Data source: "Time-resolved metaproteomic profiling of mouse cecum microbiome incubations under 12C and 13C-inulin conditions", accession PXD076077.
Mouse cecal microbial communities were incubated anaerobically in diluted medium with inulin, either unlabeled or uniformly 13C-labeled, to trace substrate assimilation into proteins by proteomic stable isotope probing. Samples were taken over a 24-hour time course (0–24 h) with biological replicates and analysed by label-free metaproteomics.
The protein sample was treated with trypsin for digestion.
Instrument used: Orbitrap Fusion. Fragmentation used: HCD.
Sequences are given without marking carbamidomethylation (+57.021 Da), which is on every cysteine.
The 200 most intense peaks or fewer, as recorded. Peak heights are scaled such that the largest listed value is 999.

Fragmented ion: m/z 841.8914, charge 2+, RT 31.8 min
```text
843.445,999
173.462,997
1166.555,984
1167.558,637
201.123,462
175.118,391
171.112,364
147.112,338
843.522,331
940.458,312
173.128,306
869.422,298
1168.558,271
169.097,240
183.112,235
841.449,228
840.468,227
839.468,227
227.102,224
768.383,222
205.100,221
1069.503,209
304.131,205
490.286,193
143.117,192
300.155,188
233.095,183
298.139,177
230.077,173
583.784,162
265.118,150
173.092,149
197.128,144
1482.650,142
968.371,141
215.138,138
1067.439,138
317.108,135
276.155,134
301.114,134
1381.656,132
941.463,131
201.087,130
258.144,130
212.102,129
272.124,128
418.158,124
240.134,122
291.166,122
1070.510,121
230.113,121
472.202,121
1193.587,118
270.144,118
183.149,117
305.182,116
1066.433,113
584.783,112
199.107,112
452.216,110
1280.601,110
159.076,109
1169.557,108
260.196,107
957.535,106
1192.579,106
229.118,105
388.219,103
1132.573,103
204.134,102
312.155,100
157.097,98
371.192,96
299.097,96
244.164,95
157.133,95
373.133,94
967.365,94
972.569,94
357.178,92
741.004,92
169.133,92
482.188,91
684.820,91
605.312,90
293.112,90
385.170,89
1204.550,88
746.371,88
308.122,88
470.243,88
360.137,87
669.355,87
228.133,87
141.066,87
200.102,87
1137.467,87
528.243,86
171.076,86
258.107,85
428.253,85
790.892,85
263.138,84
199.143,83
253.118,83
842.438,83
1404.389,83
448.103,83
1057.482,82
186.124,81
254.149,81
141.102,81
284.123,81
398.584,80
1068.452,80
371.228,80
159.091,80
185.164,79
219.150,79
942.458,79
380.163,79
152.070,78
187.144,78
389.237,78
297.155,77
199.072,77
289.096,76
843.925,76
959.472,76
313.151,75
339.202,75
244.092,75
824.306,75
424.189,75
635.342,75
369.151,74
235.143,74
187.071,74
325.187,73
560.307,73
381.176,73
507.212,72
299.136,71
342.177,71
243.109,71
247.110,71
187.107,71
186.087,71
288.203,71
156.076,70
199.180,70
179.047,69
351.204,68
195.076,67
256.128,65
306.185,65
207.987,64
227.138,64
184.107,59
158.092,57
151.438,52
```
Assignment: VTSDNPEATYDTLEK (99%)
Modified residues: none
Precursor mass error: -0.0 ppm
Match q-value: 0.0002
Order not fixed by the main ion series: V1-T2, S3-D4, T9-Y10
Fragment matches: 147.11 y1+, 173.13 a2+, 183.11 b2-H2O+, 201.12 b2+, 258.14 y2-H2O+, 270.14 b3-H2O+, 276.16 y2+, 298.14 internal PEA, 299.10 internal SDN-H2O, 317.11 internal SDN, 371.23 y3-H2O+, 385.17 b4-H2O+, 389.24 y3+, 418.16 internal TSDN, 490.29 y4+, 583.78 y10++, 605.31 y5+, 869.42 y7+, 940.46 y8+, 941.46 y8+ isotope, 942.46 y8+ 2nd isotope, 1069.50 y9+, 1070.51 y9+ isotope, 1166.56 y10+, 1167.56 y10+ isotope, 1168.56 y10+ 2nd isotope, 1169.56 y10+ 3rd isotope, 1280.60 y11+, 1482.65 y13+